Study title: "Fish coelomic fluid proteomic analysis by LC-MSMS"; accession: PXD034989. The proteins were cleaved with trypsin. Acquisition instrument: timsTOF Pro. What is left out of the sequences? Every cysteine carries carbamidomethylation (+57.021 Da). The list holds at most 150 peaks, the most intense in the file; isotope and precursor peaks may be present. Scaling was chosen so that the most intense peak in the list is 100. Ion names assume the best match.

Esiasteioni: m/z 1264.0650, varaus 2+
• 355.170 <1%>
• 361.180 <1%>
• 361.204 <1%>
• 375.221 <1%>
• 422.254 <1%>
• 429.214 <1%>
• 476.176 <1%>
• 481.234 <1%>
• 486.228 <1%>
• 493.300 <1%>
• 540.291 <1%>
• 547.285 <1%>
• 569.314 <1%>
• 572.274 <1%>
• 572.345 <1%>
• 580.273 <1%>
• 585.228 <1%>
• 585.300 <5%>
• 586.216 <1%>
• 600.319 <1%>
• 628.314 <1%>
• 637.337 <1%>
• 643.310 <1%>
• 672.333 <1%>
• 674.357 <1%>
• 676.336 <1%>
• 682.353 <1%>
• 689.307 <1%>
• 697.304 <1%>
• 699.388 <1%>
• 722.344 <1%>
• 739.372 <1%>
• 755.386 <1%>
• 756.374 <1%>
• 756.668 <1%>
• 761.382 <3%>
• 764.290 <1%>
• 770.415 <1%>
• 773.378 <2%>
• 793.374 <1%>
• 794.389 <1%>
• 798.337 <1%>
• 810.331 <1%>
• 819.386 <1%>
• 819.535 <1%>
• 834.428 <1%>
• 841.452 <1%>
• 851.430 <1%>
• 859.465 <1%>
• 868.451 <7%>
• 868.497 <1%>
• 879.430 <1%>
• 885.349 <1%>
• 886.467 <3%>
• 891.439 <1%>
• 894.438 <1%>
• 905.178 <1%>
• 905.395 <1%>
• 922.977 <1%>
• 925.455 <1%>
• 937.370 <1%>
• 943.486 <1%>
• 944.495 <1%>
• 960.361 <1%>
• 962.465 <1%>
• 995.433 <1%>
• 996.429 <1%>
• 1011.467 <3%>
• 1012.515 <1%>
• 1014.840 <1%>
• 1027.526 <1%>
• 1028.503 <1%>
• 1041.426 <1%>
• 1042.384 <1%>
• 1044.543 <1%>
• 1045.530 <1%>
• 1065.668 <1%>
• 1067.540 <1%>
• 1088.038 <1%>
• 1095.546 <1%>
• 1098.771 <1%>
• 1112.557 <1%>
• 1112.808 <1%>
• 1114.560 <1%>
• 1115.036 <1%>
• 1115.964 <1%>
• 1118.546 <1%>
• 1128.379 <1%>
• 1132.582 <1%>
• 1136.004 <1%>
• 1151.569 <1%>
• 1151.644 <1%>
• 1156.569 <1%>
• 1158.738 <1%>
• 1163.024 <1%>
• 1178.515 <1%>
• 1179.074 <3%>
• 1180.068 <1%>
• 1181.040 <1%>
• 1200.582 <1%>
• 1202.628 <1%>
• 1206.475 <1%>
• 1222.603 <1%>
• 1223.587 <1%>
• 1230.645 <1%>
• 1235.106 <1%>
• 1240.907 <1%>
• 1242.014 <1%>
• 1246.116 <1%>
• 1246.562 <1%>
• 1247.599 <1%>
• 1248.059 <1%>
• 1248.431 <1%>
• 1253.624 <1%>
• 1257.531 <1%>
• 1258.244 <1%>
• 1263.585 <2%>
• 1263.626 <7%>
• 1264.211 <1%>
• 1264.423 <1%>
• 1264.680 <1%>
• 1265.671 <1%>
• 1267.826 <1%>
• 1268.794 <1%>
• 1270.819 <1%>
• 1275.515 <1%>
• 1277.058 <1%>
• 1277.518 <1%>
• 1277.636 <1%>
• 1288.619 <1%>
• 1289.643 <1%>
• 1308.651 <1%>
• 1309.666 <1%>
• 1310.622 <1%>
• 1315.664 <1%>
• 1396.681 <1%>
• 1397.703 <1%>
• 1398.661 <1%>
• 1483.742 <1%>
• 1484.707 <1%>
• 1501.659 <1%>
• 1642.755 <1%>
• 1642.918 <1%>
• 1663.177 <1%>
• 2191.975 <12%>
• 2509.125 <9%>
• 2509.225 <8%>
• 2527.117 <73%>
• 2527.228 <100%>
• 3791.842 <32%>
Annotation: 722.344 y6+, 793.374 y7+ +A, 894.438 y8+ +T, 1151.569 y11+ +SGL, 2191.975 y21+, 580.273 b5+, 810.331 b7+ +DD, 1041.426 b10+ +GSS, 1275.515 b12+ +YA, 1642.755 y16-H2O+, 1257.531 b12-H2O+, 2527.117 precursor+
Ranked matches:
#1 ATYPFDDGSSYATSGLTADDAVFR [60%]
Probably co-isolated: GLEWVSTIGTSSSPISYSQSVQGR, 2+, precursor 1263.62. Ions: 585.300 b5+, 672.333 b6+, 674.357 y6+, 773.378 b7+, 886.467 b8+, 943.486 b9+, 1044.543 b10+, 1308.651 y12+